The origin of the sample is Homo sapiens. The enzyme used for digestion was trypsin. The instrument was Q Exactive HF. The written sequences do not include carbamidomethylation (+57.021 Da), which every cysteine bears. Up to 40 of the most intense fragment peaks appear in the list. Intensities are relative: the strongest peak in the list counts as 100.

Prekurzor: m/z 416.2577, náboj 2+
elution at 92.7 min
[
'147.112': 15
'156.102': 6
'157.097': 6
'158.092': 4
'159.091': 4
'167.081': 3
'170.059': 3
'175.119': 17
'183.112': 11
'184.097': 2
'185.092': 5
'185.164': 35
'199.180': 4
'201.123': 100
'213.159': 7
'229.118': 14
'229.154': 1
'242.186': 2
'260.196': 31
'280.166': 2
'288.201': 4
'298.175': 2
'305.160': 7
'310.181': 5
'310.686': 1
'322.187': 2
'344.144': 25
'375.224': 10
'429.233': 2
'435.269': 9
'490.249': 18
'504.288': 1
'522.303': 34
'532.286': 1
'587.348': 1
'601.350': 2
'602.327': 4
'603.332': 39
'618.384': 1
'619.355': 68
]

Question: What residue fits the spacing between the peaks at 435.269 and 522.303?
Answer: Subtraction gives 87.034, which matches the residue mass of serine (S) (87.032).

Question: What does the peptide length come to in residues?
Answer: Peptide length = 7 residues.

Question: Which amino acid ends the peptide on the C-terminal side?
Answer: Residue: arginine (R).

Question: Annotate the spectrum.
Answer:
y1-NH3: 158.092
y1: 175.119
a2: 185.164
b2: 213.159
int. IPS-H2O: 280.166
int. IPS: 298.175
y2-NH3: 305.160
y5(2+): 310.181
y2: 322.187
y3: 435.269
y4-H2O: 504.288
y4: 522.303
y5-H2O: 601.350
y5-NH3: 602.327
y5: 619.355

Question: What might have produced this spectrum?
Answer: VIPSLFR (0.99)